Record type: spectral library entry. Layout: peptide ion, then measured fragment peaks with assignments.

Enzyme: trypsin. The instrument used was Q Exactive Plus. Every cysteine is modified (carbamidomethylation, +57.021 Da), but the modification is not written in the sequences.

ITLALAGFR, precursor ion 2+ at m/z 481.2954
69.070,378
69.461,259
70.066,868
72.081,804
79.686,239
84.081,579
86.061,236
86.097,10000 = imm L/I
93.798,243
95.910,243
100.484,252
110.071,583
119.049,399
120.081,845 = imm F
129.102,985
130.086,324
134.741,209
136.076,262
142.123,728
146.060,364
147.113,756
157.134,344 = LA-CO internal
169.875,274
174.149,694
175.119,533 = y1
183.150,347
185.128,809 = LA internal
187.144,3586 = a2
197.128,1283 = b2-H2O
199.180,305
210.025,304
211.144,362
215.139,2396 = b2
218.230,288
221.118,245
224.126,322
231.381,245
232.190,489
235.108,1175
265.192,303
283.407,250
286.174,511 = TLA internal
287.040,334
290.232,405
306.044,633
310.214,1174 = b3-H2O
339.200,269
348.274,559
371.264,282 = a4
379.208,1049 = y3
381.249,381 = b4-H2O
399.262,365 = b4
450.246,2437 = y4
472.200,250
563.328,2936 = y5
634.365,5341 = y6
747.323,485
747.449,6963 = y7
848.491,3402 = y8
858.477,333
Confidence: 99%

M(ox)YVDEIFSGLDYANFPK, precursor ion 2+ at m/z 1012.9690
152.045,1032
167.272,1176
197.890,1149
204.099,1022
221.292,1364
244.166,2852 = y2
247.107,1094 = b2-CH4SO
283.111,4182 = a2
311.106,3459 = b2
370.324,1024
410.174,6104 = b3
453.569,1199
505.274,1183 = y4
654.244,2727 = b5
739.376,2368 = y6
1024.508,3994 = y9
1111.536,4453 = y10
1112.522,1650
1258.607,10000 = y11
1615.786,1943
1616.760,1378
Confidence: 99%